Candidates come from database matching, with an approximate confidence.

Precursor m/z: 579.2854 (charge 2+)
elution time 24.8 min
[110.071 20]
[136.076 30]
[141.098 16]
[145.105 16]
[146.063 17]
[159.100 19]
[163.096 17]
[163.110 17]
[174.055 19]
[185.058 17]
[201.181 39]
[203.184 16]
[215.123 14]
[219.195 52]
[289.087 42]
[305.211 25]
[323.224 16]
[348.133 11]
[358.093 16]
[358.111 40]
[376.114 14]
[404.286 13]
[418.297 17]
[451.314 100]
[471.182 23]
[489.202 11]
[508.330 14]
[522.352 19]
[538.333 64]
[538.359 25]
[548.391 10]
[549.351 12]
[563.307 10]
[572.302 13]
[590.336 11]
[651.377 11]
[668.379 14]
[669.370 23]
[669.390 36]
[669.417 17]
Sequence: [Acetyl]-MDSIMSK[iTRAQ8plex]
Match probability: 99%
Molecular formula: C41[13C]7H84N11[15N]O16S2
Mass error: -18.3 ppm
Matched intensity: 41%
Taxon: Arachis hypogaea
Order taken from the database: none
Ions assigned:
| m/z | ion |
|---|---|
| 451.314 | y1 |
| 538.359 | y2 |
| 669.390 | y3 |
| 174.055 | b1 |
| 289.087 | b2 |
| 376.114 | b3 |
| 489.202 | b4 |
| 651.377 | y3-H2O |
| 358.111 | b3-H2O |
| 471.182 | b4-H2O |
| 146.063 | a1 |
| 348.133 | a3 |
| 305.211 | cleaved tag |

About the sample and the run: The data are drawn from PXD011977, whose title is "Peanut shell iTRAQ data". Species sampled: Arachis hypogaea. Conditions of this sample: run type: fraction series; material: shell; extract: high-pH reversed-phase peptide fraction; itraq channels: mixed treatment conditions. The peptides come from proteins digested with trypsin. Instrument: TripleTOF 5600.